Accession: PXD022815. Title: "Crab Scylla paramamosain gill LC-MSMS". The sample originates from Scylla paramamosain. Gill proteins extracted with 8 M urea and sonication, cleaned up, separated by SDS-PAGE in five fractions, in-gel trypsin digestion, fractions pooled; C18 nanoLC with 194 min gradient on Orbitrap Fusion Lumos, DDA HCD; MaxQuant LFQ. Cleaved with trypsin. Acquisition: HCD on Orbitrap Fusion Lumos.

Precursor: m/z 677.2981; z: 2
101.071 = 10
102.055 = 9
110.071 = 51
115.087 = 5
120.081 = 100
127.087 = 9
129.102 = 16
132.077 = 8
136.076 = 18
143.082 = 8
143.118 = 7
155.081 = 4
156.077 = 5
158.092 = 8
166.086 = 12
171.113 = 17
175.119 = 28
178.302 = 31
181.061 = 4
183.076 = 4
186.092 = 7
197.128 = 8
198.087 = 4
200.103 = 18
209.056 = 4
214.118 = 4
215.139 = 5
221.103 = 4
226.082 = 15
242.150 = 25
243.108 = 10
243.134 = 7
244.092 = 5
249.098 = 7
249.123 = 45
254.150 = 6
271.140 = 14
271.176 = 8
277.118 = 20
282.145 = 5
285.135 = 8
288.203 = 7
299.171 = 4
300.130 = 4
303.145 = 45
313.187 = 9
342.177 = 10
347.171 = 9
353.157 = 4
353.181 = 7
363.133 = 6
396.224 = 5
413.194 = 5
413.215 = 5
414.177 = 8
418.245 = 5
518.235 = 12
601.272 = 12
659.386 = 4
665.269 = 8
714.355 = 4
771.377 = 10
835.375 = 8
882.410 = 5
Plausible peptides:
#1 FENQGIM(+15.99)SQHF (firm)
PTMs: oxidation on M7 | Elemental formula: C59H84N16O19S | Calculated monoisotopic mass: 1352.5819 Da | Mass error: -0.2 ppm | Bond coverage: 6 of 10 | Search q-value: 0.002 | Source protein: FAD-binding FR-type domain-containing protein (O3P69_005147, A0AAW0UE41) | Protein positions: 579-589 | Organism: Scylla paramamosain | Cleavage: one end was not made by the enzyme | Order not shown by the fragments: F1-E2, N3-Q4, G5-I6, S8-Q9
Ion assignments: 101.071 Q immonium, 102.055 E immonium, 110.071 H immonium, 120.081 F immonium, 166.086 y1, 249.123 a2, 277.118 b2, 285.135 y2-H2O, 299.171 int(QGI), 300.130 int(NQG), 303.145 y2, 353.157 int(SQH), 363.133 int(M(+15.99)SQ), 413.194 y3-H2O, 413.215 int(NQGI), 414.177 y3-NH3, 518.235 y4, 601.272 y5-CH4SO, 665.269 y5, 714.355 y6-CH4SO, 771.377 y7-CH4SO, 835.375 y7